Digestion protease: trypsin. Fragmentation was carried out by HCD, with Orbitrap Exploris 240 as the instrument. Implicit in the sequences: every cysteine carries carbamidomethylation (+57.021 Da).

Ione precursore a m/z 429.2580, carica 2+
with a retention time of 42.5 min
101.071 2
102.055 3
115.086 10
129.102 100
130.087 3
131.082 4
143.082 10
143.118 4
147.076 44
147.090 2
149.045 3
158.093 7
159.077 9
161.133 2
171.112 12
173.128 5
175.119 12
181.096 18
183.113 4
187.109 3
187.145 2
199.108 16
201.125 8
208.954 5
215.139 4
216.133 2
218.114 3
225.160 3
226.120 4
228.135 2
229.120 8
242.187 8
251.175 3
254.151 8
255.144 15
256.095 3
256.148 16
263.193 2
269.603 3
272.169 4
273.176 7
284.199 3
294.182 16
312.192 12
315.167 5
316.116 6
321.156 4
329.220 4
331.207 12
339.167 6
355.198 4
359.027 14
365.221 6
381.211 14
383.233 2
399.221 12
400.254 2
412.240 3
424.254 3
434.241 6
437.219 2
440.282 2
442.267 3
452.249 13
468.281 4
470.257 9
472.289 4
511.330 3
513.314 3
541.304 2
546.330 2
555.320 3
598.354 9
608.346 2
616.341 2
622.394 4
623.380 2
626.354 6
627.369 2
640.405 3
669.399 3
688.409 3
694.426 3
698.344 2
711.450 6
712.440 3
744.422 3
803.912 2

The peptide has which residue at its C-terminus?
Glycine, G.

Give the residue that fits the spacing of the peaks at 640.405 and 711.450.
The residue mass of alanine (A) is 71.037, which matches the gap of 71.045.

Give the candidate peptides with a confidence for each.
LKPTLSAAG
Confidence: 0.95

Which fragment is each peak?
147.08 y2; 218.11 y3; 225.16 b2-17; 242.19 b2; 312.19 b6-17^2; 383.23 b8-17^2; 440.28 b4; 616.34 y7; 622.39 b6-18; 623.38 b6-17; 640.41 b6; 694.43 b7-17; 711.45 b7; 744.42 y8

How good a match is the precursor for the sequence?
The m/z should be 429.2582 in theory, so the error is -0.4 ppm.